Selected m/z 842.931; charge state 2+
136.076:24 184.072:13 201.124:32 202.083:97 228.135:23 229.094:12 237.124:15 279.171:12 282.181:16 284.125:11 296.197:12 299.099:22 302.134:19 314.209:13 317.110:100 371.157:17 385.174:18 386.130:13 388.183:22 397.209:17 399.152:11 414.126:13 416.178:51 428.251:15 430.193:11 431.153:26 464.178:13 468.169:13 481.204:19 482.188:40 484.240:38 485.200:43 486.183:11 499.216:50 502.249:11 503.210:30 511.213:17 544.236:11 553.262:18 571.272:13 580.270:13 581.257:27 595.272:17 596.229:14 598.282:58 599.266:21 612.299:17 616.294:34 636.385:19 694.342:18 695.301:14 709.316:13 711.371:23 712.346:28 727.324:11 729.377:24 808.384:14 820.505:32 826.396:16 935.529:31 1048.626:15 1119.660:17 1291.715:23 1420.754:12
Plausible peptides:
- YTEGDALDALGLKRY (prob. 90%)
Molecular formula: C75H117N19O25
Matched intensity: 13%
Bonds covered: 7 of 14
Source protein: DNA-directed RNA polymerases I, II, and III subunit RPABC5 (POLR2L, P62875)
Species: Homo sapiens
Observed mass: 1683.847 Da
Matched peaks: 136.076 (immonium Y), 237.124 (a2), 636.385 (y5), 820.505 (y7), 935.529 (y8), 1048.626 (y9), 1119.660 (y10), 1291.715 (y12), 1420.754 (y13)

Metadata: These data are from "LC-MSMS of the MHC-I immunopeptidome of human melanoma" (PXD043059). Sample source (organism): Homo sapiens. Experimental condition: extract: MHC class I immunoprecipitated peptides. The analysis was done without digesting the sample with a protease. The instrument was orbitrap.